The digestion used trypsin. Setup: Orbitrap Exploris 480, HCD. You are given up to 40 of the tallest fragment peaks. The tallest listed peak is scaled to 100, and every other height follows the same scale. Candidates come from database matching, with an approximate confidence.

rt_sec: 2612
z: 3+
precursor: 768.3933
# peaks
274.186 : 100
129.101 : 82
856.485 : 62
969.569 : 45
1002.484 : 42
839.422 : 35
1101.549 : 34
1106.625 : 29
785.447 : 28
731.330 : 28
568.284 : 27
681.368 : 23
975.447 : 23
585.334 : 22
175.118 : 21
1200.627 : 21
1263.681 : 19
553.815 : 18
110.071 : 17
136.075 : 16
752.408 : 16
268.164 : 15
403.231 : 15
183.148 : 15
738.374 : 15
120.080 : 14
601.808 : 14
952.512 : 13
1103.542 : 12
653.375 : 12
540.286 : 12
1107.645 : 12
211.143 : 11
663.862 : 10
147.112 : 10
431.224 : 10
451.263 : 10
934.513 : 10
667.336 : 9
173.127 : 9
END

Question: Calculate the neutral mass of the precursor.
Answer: The value is 2302.158 Da, the product of (m/z − 1.00728) and 3.

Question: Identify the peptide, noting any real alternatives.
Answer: KSGQSENPFKVVYTATDYLR, probability 99%

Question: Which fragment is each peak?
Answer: 120.080 -> immonium F; 136.075 -> immonium Y; 175.118 -> y1; 451.263 -> y3; 601.808 -> b11^2+; 667.336 -> y5; 731.330 -> b7; 738.374 -> y6; 839.422 -> y7; 975.447 -> b9; 1002.484 -> y8; 1101.549 -> y9; 1103.542 -> b10; 1200.627 -> y10